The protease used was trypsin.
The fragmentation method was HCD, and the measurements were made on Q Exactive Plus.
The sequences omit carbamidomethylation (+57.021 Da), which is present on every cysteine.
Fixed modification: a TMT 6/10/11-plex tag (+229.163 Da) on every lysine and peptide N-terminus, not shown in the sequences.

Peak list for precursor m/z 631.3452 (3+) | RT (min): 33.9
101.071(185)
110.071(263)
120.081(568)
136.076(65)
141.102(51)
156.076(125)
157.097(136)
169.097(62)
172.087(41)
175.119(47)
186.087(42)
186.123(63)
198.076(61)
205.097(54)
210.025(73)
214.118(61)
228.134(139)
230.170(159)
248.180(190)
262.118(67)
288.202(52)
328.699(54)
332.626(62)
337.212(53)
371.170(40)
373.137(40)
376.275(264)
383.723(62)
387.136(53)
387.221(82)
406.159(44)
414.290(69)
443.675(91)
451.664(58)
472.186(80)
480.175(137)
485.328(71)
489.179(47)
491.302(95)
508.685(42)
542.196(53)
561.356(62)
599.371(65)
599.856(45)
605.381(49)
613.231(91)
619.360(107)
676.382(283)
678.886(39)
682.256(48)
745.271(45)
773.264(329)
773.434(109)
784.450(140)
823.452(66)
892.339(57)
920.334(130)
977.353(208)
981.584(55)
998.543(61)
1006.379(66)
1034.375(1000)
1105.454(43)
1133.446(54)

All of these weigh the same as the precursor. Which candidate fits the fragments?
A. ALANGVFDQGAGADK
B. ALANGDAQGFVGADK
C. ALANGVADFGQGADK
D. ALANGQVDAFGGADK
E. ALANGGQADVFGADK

D
Matched ions (b and y): 6 for A, 6 for B, 6 for C, 10 for D and 7 for E.

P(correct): 0.90
Peak identities: 101.071 = imm Q, 120.081 = imm F, 186.087 = internal GGA, 230.170 = intact tag, 262.118 = internal FGG, 371.170 = internal ANGQ, 376.275 = y1, 414.290 = b2, 485.328 = b3, 491.302 = y2, 599.371 = b4, 619.360 = y4, 676.382 = y5, 784.450 = b6, 823.452 = y6, 998.543 = b8